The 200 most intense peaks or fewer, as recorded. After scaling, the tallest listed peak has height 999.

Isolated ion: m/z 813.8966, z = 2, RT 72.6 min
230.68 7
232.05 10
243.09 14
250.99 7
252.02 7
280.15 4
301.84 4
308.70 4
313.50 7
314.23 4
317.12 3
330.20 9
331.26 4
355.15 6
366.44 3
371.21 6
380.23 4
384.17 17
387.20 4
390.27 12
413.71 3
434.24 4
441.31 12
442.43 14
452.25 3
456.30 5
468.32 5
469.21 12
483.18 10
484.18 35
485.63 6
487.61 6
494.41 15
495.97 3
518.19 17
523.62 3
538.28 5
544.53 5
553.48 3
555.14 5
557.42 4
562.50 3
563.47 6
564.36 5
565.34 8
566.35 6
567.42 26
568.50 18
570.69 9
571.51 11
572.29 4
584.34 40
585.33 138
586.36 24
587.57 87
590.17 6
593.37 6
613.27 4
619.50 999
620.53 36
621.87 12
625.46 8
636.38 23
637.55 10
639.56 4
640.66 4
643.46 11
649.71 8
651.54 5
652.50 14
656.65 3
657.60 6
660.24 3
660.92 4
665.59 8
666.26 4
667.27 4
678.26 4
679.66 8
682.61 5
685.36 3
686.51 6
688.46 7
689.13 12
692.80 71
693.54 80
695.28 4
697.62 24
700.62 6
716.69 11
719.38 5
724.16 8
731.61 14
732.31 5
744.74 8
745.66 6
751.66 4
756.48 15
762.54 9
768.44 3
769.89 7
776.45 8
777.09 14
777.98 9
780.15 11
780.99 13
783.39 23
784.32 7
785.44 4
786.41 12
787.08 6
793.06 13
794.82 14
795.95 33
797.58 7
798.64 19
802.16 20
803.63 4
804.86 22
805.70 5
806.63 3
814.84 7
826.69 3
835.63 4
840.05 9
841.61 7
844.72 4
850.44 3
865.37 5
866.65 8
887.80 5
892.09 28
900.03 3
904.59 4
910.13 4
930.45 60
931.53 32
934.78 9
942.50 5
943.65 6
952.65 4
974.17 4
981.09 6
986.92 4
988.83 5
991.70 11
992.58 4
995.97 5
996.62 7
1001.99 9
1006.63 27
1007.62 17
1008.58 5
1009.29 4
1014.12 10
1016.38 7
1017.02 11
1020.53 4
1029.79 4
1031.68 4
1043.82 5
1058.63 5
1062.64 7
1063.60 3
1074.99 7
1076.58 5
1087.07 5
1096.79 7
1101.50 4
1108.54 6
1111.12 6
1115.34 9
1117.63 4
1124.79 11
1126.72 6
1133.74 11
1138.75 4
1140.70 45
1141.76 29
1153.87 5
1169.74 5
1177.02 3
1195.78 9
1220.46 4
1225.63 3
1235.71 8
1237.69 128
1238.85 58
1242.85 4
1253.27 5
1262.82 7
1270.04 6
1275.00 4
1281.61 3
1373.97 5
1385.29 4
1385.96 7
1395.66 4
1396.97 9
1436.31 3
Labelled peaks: 584.34 b5, 619.50 y11^2, 636.38 y6, 637.55 y6 13C, 692.80 y12^2, 697.62 b6, 783.39 y7, 784.32 y7 13C, 930.45 y8, 931.53 y8 13C, 1140.70 y10, 1141.76 y10 13C, 1237.69 y11, 1238.85 y11 13C
Top hit: ELFPPLFM[Oxidation]AAFDGR [almost certain, 99%]
Molecular formula: C77H111N17O20S
Calculated monoisotopic mass: 1625.7912 Da
Protein match: Melanoma antigen preferentially expressed in tumors (PRAME, P78395)
Stretches of unproven order: E1-L2, A9-R14

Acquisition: The analysed material came from Homo sapiens. Enzyme used for proteolysis: trypsin. Instrument: LTQ Orbitrap Velos, CID. Low-resolution MS/MS; allow 0.5 m/z on fragment masses.